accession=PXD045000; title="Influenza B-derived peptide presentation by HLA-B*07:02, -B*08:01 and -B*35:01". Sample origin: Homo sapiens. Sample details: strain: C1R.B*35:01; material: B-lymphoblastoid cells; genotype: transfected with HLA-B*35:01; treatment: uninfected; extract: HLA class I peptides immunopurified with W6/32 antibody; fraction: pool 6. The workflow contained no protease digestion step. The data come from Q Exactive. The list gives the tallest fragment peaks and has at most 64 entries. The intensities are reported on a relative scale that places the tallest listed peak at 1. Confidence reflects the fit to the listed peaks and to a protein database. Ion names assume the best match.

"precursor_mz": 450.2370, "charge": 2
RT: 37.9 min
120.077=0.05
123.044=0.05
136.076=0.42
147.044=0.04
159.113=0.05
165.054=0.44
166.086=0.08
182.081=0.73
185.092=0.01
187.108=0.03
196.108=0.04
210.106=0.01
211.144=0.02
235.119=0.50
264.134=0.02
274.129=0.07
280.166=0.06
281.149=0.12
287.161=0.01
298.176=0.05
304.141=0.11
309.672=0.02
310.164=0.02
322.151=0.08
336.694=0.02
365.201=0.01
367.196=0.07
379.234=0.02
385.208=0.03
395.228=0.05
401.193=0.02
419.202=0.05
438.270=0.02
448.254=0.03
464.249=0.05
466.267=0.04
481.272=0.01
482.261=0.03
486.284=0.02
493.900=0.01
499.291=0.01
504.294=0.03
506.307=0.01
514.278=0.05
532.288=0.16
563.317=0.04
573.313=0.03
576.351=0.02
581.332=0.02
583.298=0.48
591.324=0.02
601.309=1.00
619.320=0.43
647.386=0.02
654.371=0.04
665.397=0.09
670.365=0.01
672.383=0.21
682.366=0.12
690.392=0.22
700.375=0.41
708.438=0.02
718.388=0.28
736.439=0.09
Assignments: 182.081: y1, 281.149: y2, 235.119: b2, 322.151: b3, 419.202: b4, 210.106: b4++, 532.288: b5, 619.320: b6, 310.164: b6++, 718.388: b7, 304.141: b3-H2O, 401.193: b4-H2O, 514.278: b5-H2O, 601.309: b6-H2O, 700.375: b7-H2O, 504.294: a5, 591.324: a6, 690.392: a7, 159.113: int(SV-CO), 185.092: int(PS), 187.108: int(SV), 211.144: int(PL), 280.166: int(SPL-H2O), 298.176: int(SPL), 385.208: int(SPLS), 395.228: int(PSPL), 482.261: int(PSPLS), 581.332: int(PSPLSV), 136.076: imm(Y)
Potential peptides:
1) HPSPLSVY 99%
Elemental formula: C42H62N10O12
Monoisotopic mass: 898.4549 Da
Precursor mass error: +5.1 ppm
Intensity explained: 68%
Bonds covered: 6 of 7
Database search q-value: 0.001
Protein match: Uracil-DNA glycosylase (UNG, P13051)
Position in protein: 277-284
Measured neutral mass: 898.459 Da